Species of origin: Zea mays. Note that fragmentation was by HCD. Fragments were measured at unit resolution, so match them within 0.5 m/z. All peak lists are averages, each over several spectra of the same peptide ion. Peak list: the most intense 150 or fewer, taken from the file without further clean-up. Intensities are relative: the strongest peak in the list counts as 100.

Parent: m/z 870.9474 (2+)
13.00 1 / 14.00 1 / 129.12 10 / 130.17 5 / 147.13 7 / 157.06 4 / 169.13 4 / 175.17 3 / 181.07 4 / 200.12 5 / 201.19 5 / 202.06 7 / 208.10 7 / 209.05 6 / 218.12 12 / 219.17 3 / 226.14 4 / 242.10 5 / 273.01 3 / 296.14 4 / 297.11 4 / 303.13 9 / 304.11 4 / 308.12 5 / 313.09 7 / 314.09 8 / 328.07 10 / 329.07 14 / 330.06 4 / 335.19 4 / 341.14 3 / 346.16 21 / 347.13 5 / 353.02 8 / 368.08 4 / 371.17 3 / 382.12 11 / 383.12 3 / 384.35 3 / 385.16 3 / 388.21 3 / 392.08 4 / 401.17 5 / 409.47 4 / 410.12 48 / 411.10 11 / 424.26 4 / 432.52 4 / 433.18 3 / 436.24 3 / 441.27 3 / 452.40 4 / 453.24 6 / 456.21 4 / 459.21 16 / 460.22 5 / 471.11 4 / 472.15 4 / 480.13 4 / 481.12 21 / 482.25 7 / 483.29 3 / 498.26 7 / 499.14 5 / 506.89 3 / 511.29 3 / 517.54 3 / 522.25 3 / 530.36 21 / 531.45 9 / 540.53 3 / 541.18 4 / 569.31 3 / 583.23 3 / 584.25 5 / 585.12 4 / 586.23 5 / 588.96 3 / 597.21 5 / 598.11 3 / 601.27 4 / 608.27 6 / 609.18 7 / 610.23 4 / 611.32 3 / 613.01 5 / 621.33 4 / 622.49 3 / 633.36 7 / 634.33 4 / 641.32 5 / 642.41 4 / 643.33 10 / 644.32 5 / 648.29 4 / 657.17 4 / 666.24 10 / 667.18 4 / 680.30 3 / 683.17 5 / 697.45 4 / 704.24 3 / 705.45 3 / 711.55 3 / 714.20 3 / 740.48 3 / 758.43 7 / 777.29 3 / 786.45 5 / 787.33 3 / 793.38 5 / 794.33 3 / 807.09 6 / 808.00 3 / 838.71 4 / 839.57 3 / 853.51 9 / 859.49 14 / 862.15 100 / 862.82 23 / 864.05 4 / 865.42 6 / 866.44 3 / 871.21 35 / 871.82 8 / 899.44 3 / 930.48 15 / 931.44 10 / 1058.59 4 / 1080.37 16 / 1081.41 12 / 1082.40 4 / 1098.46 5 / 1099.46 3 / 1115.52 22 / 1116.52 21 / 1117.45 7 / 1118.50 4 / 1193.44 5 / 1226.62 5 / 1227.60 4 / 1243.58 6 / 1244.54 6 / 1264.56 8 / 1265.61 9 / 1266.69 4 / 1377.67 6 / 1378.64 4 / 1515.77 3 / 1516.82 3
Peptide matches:
1. QPSGGAQGQATDIAIQAK: near certain, 99%
Chemical formula: C72H121N23O27
Intensity explained: 55%
Cleavages seen: 14 of 17
Annotated peaks: 129.12 [y1-H2O] | 147.13 [y1] | 200.12 [y2-H2O] | 208.10 [b2-H2O] | 218.12 [y2] | 226.14 [b2] | 296.14 [b3-NH3] | 313.09 [b3] | 328.07 [y3-H2O] | 329.07 [y3-NH3] | 346.16 [y3] | 353.02 [b4-NH3] | 410.12 [b5-NH3] | 411.10 [b5-NH3 isotope] | 441.27 [y4-H2O] | 459.21 [y4] | 460.22 [y4 isotope] | 480.13 [b6-H2O] | 481.12 [b6-NH3] | 482.25 [b6-NH3 isotope] | 498.26 [b6] | 530.36 [y5] | 531.45 [y5 isotope] | 608.27 [b7-H2O] | 609.18 [b7-NH3] | 643.33 [y6] | 644.32 [y6 isotope] | 666.24 [b8-NH3] | 667.18 [b8-NH3 isotope] | 683.17 [b8] | 758.43 [y7] | 793.38 [b9-H2O] | 859.49 [y8] | 862.15 [prec-H2O(2+)] | 865.42 [b10-NH3] | 866.44 [b10-NH3 isotope] | 930.48 [y9] | 931.44 [y9 isotope] | 1058.59 [y10] | 1080.37 [b12-H2O] | 1098.46 [b12] | 1099.46 [b12 isotope] | 1115.52 [y11] | 1193.44 [b13-H2O] | 1226.62 [y12-NH3] | 1227.60 [y12-NH3 isotope] | 1243.58 [y12] | 1244.54 [y12 isotope] | 1264.56 [b14-H2O] | 1265.61 [b14-NH3] | 1266.69 [b14-NH3 isotope] | 1377.67 [b15-H2O] | 1515.77 [y16] | 1516.82 [y16 isotope]